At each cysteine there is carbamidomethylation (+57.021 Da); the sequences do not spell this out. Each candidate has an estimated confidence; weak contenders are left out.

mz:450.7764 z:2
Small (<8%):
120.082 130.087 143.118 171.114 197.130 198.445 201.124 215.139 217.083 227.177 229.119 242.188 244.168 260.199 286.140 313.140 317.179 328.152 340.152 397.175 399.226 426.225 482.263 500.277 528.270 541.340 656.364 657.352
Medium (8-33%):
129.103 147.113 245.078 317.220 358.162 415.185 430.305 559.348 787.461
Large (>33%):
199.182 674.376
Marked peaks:
y1 147.113
y2 260.199
y3 317.220
y4 430.305
y5 559.348
y6 674.376
y7 787.461
b2 227.177
y1-18 129.103
y1-17 130.087
y2-18 242.188
y5-18 541.340
y6-18 656.364
y6-17 657.352
a2 199.182
internal-LG-28 143.118
internal-LG 171.114
internal-ID-28 201.124
internal-DE-28 217.083
internal-ID 229.119
internal-DE 245.078
internal-IDE-18 340.152
internal-IDE 358.162
internal-DELG 415.185
Peptide candidates: {"LIDELGLK": 0.99}
Mods: none; Chemical formula: C41H73N9O13; Intensity explained: 91%; Stretches of unproven order: none

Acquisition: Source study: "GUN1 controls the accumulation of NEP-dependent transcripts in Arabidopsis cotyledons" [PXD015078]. Source species: Arabidopsis thaliana. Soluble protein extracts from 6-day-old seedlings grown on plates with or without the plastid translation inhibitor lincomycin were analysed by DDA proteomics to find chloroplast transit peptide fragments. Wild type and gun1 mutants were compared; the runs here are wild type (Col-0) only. Digestion of the proteins employed trypsin. Instrument of acquisition: Q Exactive.